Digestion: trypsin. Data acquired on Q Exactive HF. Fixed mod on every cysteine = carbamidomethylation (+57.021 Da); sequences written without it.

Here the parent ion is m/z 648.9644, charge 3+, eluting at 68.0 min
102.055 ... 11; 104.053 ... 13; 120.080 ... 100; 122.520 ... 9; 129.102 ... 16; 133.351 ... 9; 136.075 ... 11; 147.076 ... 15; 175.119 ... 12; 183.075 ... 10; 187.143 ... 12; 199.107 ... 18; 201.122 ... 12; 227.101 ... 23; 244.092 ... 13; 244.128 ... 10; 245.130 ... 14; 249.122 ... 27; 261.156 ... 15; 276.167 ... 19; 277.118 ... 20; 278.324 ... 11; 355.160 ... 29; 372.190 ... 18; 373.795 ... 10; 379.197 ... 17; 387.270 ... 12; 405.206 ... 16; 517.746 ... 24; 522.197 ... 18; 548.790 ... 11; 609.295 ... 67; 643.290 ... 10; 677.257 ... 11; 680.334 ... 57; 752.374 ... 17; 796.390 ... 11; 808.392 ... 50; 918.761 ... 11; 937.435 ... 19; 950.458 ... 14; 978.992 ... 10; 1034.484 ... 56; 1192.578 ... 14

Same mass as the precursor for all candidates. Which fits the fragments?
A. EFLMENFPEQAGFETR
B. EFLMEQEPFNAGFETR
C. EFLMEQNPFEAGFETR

Result: A, EFLMENFPEQAGFETR.

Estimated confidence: confident
Interpreted peaks:
| m/z | ion |
|---|---|
| 102.055 | a1 |
| 104.053 | imm. M |
| 120.080 | imm. F |
| 175.119 | y1 |
| 199.107 | internal PE-CO |
| 227.101 | internal PE |
| 244.092 | internal EN |
| 245.130 | internal LM |
| 249.122 | a2 |
| 276.167 | y2 |
| 277.118 | b2 |
| 355.160 | internal PEQ |
| 372.190 | b3-H2O |
| 405.206 | y3 |
| 517.746 | y9 2+ |
| 522.197 | internal MENF |
| 609.295 | y5 |
| 643.290 | p-NH3 3+ |
| 680.334 | y6 |
| 808.392 | y7 |
| 937.435 | y8 |
| 1034.484 | y9 |